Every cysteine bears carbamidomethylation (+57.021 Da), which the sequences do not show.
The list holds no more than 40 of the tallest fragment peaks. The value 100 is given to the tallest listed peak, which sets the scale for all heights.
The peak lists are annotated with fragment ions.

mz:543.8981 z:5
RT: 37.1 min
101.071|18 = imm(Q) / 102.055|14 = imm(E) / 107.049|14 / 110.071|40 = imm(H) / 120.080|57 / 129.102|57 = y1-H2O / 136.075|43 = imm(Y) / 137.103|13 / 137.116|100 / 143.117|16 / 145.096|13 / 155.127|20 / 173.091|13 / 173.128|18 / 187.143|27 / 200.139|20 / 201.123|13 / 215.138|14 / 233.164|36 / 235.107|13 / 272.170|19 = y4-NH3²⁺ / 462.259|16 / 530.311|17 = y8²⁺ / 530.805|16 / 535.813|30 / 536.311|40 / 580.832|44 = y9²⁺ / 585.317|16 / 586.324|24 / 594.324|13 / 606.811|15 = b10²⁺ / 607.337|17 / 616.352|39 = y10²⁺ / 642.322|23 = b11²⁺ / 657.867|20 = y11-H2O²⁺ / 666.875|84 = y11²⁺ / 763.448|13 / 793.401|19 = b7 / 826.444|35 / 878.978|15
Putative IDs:
* LAHEVGWKYQAVTATLEEKRKEK selected as M+1	90%
Modifications: none | Backbone bonds with an ion: 7 of 22 | Taxon: Homo sapiens | Residues whose order the peaks leave open: L1-W7, K8-Q10, L16-K23

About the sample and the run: Sampled organism(s): Homo sapiens. Proteolysis: trypsin. Frag. method: HCD.